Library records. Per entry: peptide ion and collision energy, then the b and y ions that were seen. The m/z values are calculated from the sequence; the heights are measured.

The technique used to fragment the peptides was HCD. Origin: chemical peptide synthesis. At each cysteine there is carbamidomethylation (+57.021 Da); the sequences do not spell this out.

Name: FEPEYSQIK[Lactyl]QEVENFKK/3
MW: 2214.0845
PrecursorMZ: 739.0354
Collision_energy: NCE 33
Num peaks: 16
147.113 100 y1
275.208 25 y2
277.118 78 b2
422.276 22 y3
536.319 44 y4
611.327 18 y9^2
665.362 55 y5
764.430 48 y6
856.946 24 y13^2
893.473 61 y7
921.468 14 y14^2
969.994 67 y15^2
1021.531 68 y8
1221.647 88 y9
1334.731 28 y10
1549.822 24 y12

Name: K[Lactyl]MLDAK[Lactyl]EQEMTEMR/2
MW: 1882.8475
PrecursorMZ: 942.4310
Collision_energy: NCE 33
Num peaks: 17
175.119 40 y1
306.159 54 y2
332.164 85 b2
435.202 13 y3
445.248 51 b3
536.250 25 y4
560.275 18 b4
631.312 9 b5
667.290 29 y5
796.333 27 y6
924.391 55 y7
1053.434 83 y8
1253.550 67 y9
1324.587 70 y10
1439.614 100 y11
1552.698 83 y12
1683.739 15 y13

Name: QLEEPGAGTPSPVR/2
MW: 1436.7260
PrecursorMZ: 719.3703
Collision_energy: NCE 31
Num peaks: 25
175.119 8 y1
242.150 23 b2
274.187 1 y2
357.201 1 y7^2
371.193 14 b3
371.240 5 y3
458.272 2 y4
469.756 27 y10^2
500.235 7 b4
534.278 1 y11^2
555.325 24 y5
597.288 1 b5
598.799 1 y12^2
654.309 1 b6
656.373 4 y6
713.394 21 y7
725.346 1 b7
784.431 6 y8
841.453 13 y9
883.416 1 b9
938.505 100 y10
1067.500 1 b11
1067.548 16 y11
1196.591 18 y12
1309.675 2 y13

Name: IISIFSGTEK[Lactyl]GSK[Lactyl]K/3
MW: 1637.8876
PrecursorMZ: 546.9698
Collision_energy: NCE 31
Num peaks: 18
147.113 76 y1
227.175 94 b2
246.145 11 y4^2
314.207 24 b3
347.229 23 y2
427.292 15 b4
434.261 10 y3
489.759 5 y8^2
491.282 100 y4
533.275 20 y9^2
663.351 10 y11^2
691.398 42 y5
706.867 1 y12^2
820.441 25 y6
978.510 15 y8
1065.542 26 y9
1205.641 1 b11
1212.611 8 y10

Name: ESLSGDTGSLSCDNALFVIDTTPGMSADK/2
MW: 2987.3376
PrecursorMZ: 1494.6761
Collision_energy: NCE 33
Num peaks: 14
147.113 4 y1
217.082 5 b2
262.140 9 y2
333.177 5 y3
420.209 17 y4
608.271 5 y6
705.324 100 y7
747.316 4 b8
806.371 13 y8
907.419 14 y9
1022.446 22 y10
1135.530 19 y11
1234.598 9 y12
1381.667 10 y13

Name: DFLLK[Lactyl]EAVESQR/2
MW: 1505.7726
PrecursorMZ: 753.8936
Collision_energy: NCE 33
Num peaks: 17
175.119 15 y1
263.103 93 b2
303.178 6 y2
376.187 57 b3
390.210 29 y3
489.271 10 b4
509.762 6 y8^2
519.252 31 y4
566.304 2 y9^2
618.321 28 y5
689.358 53 y6
696.380 1 y11^2
818.400 100 y7
889.467 2 b7
1018.516 96 y8
1131.600 53 y9
1244.684 11 y10

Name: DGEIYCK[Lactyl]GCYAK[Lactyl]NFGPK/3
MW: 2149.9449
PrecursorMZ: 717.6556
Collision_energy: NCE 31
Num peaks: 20
147.113 19 y1
173.056 28 b2
244.166 36 y2
301.187 31 y3
302.098 100 b3
381.711 4 y6^2
415.182 13 b4
417.229 11 y7^2
448.255 19 y4
498.761 4 y8^2
562.298 33 y5
578.226 1 b9^2
578.246 7 b5
707.345 1 y11^2
762.414 40 y6
833.452 61 y7
925.434 1 y14^2
996.515 27 y8
1155.445 2 b9
1213.567 9 y10

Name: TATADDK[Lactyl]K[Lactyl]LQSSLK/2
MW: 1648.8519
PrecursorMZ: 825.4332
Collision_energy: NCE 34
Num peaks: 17
147.113 30 y1
173.092 97 b2
260.197 14 y2
274.140 31 b3
345.177 4 b4
347.229 27 y3
434.261 82 y4
538.322 8 y8^2
562.320 68 y5
575.231 5 b6
675.404 100 y6
875.520 81 y7
1075.636 49 y8
1190.663 45 y9
1305.690 95 y10
1376.727 58 y11
1477.774 26 y12

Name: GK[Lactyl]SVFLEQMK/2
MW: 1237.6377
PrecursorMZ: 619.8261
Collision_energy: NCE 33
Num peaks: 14
147.113 10 y1
258.145 67 b2
278.153 13 y2
345.177 34 b3
398.207 1 y6^2
406.212 18 y3
444.245 1 b4
535.254 29 y4
591.314 1 b5
591.315 1 y9^2
648.339 27 y5
795.407 65 y6
894.475 31 y7
981.507 100 y8

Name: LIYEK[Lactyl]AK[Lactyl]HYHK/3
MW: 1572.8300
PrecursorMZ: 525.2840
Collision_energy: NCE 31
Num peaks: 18
147.113 24 y1
227.175 42 b2
284.172 21 y2
390.239 2 b3
392.709 1 y5^2
428.227 1 y6^2
447.235 11 y3
519.281 7 b4
528.285 37 y7^2
584.294 25 y4
592.807 9 y8^2
674.338 100 y9^2
730.880 17 y10^2
784.410 11 y5
790.435 1 b6
855.447 28 y6
1055.563 17 y7
1184.606 4 y8

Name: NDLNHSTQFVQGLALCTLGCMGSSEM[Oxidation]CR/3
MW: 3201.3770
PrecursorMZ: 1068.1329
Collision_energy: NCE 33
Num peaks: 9
175.119 37 y1
230.077 17 b2
671.313 100 b12^2
763.373 18 b14^2
910.401 38 b8
1057.470 57 b9
1156.538 54 b10
1284.597 29 b11
1341.618 33 b12

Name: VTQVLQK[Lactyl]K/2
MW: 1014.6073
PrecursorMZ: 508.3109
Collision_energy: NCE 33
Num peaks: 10
147.113 48 y1
201.123 8 b2
329.182 13 b3
347.229 100 y2
428.250 31 b4
475.287 73 y3
541.334 5 b5
669.393 1 b6
815.499 3 y6
869.509 1 b7

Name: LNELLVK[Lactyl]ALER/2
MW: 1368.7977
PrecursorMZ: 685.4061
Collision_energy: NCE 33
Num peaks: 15
175.119 27 y1
228.134 44 b2
304.162 10 y2
357.177 58 b3
394.237 2 y6^2
417.246 9 y3
470.261 21 b4
488.283 27 y4
583.345 3 b5
688.399 57 y5
787.467 93 y6
900.551 100 y7
1013.635 44 y8
1142.678 41 y9
1256.721 8 y10

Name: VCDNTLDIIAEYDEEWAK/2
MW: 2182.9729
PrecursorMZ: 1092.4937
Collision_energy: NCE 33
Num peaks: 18
147.113 32 y1
218.150 26 y2
260.106 52 b2
375.133 26 b3
404.229 73 y3
489.176 8 b4
533.272 34 y4
590.224 30 b5
662.314 40 y5
777.341 39 y6
818.335 19 b7
940.405 48 y7
1069.447 36 y8
1140.484 100 y9
1253.568 83 y10
1366.652 21 y11
1481.679 43 y12
1594.764 23 y13